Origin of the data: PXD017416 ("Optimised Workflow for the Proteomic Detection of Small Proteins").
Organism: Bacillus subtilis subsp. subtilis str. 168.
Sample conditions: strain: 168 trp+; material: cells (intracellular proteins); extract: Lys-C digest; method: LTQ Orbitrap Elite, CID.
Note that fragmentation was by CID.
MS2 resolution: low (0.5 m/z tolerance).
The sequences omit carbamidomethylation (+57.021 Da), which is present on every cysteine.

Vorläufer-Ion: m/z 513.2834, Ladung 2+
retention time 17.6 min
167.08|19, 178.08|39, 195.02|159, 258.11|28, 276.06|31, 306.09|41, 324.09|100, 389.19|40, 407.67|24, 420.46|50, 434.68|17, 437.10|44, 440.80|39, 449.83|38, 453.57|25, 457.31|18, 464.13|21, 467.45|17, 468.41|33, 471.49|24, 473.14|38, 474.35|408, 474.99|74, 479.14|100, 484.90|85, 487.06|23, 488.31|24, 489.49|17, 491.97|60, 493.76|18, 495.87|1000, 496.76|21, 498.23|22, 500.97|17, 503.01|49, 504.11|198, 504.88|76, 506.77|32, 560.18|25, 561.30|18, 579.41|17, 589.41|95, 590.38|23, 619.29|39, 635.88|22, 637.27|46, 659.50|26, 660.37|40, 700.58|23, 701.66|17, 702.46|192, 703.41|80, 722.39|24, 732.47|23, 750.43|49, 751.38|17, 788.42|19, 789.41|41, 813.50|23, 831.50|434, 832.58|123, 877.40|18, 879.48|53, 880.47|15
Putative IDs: {"GHELTVIEK": "99%"}
Molecular formula: C45H76N12O15
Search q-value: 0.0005
Protein's organism: Bacillus subtilis
Observed mass: 1024.552 Da
Termini: one end was not made by the enzyme
Ions assigned:
276.06,y2
389.19,y3
488.31,y4
589.41,y5
702.46,y6
831.50,y7
484.90,y8(2+)
195.02,b2
324.09,b3
637.27,b6
750.43,b7
879.48,b8
258.11,y2-H2O
813.50,y7-H2O
306.09,b3-H2O
619.29,b6-H2O
732.47,b7-H2O
167.08,a2
722.39,a7
504.11,precursor-H2O(2+)
590.38,y5 M+1
703.41,y6 M+1
751.38,b7 M+1
832.58,y7 M+1
880.47,b8 M+1